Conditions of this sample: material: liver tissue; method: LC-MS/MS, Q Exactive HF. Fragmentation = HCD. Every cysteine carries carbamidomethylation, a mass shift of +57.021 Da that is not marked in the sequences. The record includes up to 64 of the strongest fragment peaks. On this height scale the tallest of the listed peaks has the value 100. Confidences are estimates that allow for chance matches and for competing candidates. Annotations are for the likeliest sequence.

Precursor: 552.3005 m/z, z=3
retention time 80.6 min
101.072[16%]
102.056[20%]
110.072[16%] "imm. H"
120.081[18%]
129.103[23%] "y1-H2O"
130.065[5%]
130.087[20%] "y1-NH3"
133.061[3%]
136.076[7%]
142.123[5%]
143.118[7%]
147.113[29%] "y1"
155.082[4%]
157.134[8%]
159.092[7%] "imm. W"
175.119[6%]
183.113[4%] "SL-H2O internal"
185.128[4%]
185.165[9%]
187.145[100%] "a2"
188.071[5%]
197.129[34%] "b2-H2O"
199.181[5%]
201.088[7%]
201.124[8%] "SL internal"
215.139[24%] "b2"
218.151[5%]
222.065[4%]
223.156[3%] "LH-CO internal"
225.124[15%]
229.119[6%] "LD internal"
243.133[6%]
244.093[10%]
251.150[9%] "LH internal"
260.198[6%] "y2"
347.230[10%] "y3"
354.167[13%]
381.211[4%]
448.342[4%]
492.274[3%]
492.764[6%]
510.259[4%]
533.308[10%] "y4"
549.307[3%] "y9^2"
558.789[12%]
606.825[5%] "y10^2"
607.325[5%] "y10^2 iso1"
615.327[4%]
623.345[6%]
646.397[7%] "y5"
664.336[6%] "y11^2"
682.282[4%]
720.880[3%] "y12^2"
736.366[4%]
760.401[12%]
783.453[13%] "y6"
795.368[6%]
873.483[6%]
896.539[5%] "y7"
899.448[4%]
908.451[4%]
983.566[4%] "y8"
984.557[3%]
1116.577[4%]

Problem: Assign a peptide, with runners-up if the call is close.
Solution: {"TLLDDNSLHLWSLK": "99%"}

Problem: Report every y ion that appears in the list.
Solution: y1, y2, y3, y4, y5, y6, y7, y8, y9, y10, y11 and y12.